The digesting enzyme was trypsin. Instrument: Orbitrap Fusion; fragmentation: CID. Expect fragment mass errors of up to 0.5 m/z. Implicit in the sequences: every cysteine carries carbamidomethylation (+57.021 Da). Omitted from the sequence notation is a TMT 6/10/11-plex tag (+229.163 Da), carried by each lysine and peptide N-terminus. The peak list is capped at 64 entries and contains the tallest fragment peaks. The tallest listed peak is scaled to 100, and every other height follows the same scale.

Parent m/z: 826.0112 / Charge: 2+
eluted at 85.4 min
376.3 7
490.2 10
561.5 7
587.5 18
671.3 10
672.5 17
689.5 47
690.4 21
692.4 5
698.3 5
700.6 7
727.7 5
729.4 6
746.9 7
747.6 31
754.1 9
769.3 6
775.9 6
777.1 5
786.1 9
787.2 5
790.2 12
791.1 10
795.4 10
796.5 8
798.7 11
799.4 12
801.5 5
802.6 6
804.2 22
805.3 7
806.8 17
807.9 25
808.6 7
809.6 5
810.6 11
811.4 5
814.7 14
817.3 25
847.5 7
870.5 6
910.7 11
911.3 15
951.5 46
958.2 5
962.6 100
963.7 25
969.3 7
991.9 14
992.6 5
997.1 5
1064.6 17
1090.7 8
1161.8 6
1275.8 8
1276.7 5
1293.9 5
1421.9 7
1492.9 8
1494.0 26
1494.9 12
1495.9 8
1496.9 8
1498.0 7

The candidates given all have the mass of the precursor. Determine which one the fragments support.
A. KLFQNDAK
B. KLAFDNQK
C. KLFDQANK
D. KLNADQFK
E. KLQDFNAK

It is C, KLFDQANK. The b and y ions that match come to 8 for A, 6 for B, 14 for C, 7 for D and 8 for E.

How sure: almost certain
What each peak is:
  962.6 b4
  689.5 y4
  951.5 y6
  963.7 b4 isotope
  817.3 parent-H2O²⁺
  690.4 y4 isotope
  587.5 b1
  672.5 a2
  1064.6 y7
  490.2 y2
  1090.7 b5
  1275.8 b7
  376.3 y1
  847.5 b3
  561.5 y3
  700.6 b2
  1161.8 b6
  1276.7 b7 isotope